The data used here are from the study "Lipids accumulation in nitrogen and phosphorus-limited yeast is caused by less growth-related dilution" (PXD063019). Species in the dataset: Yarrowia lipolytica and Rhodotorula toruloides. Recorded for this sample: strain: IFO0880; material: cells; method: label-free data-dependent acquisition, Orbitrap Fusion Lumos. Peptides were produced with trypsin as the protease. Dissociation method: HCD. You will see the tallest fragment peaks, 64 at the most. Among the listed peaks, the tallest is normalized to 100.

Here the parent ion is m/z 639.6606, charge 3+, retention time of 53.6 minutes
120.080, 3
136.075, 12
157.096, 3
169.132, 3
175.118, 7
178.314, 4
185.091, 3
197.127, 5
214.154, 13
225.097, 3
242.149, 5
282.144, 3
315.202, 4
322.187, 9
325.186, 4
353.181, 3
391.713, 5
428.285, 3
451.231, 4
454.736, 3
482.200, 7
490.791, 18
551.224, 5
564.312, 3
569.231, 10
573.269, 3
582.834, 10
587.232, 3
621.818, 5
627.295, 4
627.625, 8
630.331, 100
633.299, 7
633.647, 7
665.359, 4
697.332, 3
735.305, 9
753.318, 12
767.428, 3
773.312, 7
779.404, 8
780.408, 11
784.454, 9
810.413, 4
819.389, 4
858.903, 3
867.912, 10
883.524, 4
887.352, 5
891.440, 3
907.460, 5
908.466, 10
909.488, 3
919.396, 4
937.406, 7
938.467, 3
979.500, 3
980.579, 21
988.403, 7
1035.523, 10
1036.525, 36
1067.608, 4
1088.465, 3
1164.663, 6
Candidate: SHDAASPSPSPVQLDLPAK
Chance of being right: 99%
Molecular formula: C83H133N23O29; Cleavages seen: 10 of 18; Measured neutral mass: 1915.960 Da
What each peak is: 315.20 y3 +PAK, 428.29 y4 +L, 784.45 y7 +QLD, 883.52 y8 +V, 980.58 y9 +P, 490.79 y9 2+, 1067.61 y10 +S, 1164.66 y11 +P, 582.83 y11 2+, 225.10 b2 +SH, 482.20 b5 +DAA, 569.23 b6 +S, 753.32 b8 +PS, 937.41 b10 +PS, 767.43 y7-NH3, 551.22 b6-H2O, 735.31 b8-H2O, 919.40 b10-H2O, 282.14 PSP internal, 325.19 PVQ internal
Probably co-isolated: QIGAQNTLEFR, 2+, precursor 638.83. Ions: 175.12 y1, 242.15 b2, 322.19 y2, 451.23 y3, 564.31 y4, 665.36 y5, 779.40 y6, 907.46 y7, 1035.52 y9